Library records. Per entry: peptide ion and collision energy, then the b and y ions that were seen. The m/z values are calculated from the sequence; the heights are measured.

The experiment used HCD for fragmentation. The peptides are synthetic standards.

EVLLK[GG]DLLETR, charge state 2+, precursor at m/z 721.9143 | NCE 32
175.12: 10 y1; 229.12: 60 b2;
276.17: 40 y2; 342.20: 39 b3;
405.21: 35 y3; 455.29: 5 b4;
494.77: 27 y7++; 518.29: 30 y4;
551.32: 45 y8++; 584.33: 11 b9++;
607.86: 37 y9++; 631.38: 37 y5;
657.39: 2 y10++; 697.42: 9 b5;
746.40: 100 y6; 812.45: 1 b6;
925.54: 2 b7; 988.54: 87 y7;
1038.62: 1 b8; 1101.63: 50 y8;
1214.71: 31 y9

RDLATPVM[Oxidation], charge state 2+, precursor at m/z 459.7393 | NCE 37
166.05: 100 y1; 265.12: 11 y2;
272.14: 9 b2; 279.16: 2 b5++;
362.17: 16 y3; 385.22: 8 b3;
456.26: 20 b4; 557.30: 81 b5;
654.36: 7 b6; 753.43: 16 b7

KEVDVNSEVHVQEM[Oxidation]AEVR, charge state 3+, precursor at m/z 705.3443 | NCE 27
175.12: 20 y1; 258.14: 10 b2;
274.19: 50 y2; 357.21: 20 b3;
472.24: 20 b4; 557.77: 40 y9++;
569.28: 70 b10++; 571.31: 10 b5;
607.30: 40 y10++; 618.81: 30 b11++;
621.30: 10 y5; 682.84: 20 b12++;
715.34: 10 y12++; 750.35: 20 y6;
772.36: 40 y13++; 821.90: 40 y14++;
878.40: 60 y7; 879.41: 70 y15++;
901.43: 20 b8; 920.92: 20 b16++;
928.94: 100 y16++; 977.47: 40 y8;
993.47: 70 y17++; 1000.49: 30 b9;
1114.53: 20 y9